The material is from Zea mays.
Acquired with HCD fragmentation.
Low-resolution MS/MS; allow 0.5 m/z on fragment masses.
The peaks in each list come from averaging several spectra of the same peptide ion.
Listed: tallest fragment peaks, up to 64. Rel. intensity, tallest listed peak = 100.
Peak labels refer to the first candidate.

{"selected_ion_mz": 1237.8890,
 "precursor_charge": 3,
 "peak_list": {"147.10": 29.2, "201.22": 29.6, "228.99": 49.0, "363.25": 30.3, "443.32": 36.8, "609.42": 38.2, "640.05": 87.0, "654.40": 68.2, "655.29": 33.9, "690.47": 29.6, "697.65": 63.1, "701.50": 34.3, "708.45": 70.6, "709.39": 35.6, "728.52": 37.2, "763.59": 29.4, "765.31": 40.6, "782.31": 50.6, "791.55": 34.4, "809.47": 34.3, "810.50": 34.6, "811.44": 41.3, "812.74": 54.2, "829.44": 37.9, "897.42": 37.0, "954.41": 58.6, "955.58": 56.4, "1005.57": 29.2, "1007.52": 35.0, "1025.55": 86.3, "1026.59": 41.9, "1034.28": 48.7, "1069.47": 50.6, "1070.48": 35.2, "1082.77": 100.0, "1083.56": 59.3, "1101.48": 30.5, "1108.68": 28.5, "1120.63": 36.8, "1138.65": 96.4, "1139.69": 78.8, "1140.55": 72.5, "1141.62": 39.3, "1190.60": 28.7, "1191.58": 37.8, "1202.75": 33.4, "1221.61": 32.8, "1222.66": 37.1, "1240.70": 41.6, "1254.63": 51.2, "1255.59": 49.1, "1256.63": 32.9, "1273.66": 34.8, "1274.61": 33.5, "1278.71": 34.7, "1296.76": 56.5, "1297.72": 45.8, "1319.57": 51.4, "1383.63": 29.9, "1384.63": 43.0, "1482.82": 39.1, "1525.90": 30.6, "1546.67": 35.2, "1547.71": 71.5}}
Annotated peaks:
- 1138.65: b10
- 1025.55: b9
- 1139.69: b10+i
- 1140.55: y11
- 1547.71: y14
- 708.45: b6
- 654.40: y6
- 697.65: b13²⁺
- 954.41: y9
- 1296.76: b12
- 812.74: b15²⁺
- 782.31: y7
- 1069.47: y10
- 1255.59: y12
- 1297.72: b12+i
- 1384.63: y13
- 1026.59: b9+i
- 1141.62: y11+i
- 609.42: b5
- 897.42: y8
- 1120.63: b10-H2O
- 709.39: b6+i
- 1070.48: y10+i
- 1007.52: b9-H2O
- 809.47: b7
- 655.29: y6+i
- 1256.63: y12+i
- 363.25: y3
- 690.47: b6-H2O
- 147.10: y1
Candidate: HTLQEVTSEITGPMVVEDVVYEN(deam)ADGDQGSM(ox)SEK (0.95)
Mods: deamidation on N23 and oxidation on M31; Chemical formula: C154H243N39O63S2; Calculated monoisotopic mass: 3710.6451 Da; Share of listed intensity explained: 52%; Bond coverage: 19 of 33; Order not fixed by the main ion series: H1-E5, S8-E9, T11-G12, M14-V15, V16-V20, G29-M31, S32-E33